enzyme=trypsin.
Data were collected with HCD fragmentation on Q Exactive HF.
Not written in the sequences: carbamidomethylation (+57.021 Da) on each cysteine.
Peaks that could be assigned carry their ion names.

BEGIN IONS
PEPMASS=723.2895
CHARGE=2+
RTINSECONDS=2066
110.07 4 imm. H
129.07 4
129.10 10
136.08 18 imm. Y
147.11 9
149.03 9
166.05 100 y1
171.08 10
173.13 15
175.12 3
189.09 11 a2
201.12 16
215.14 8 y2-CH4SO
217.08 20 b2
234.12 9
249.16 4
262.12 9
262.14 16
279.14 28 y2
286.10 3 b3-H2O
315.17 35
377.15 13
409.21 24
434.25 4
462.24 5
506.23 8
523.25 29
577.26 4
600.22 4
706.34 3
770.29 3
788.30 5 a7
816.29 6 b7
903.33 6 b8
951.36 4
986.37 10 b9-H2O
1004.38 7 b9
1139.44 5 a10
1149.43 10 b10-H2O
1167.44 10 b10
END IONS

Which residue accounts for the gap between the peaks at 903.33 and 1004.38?
The interval measures 101.05 and matches threonine (T), residue mass 101.05.

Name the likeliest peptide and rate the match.
TDSTCNHSTYIM(+15.99)
Conf.: high, 99%

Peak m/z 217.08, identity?
That peak, m/z 217.08, is b2: the first 2 residues (TD), charge 1+.

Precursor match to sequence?
The theoretical value, m/z 723.2872, yields a relative error of +3.2 ppm.

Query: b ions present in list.
b2, b7, b8, b9 and b10.

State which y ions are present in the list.
y1 and y2.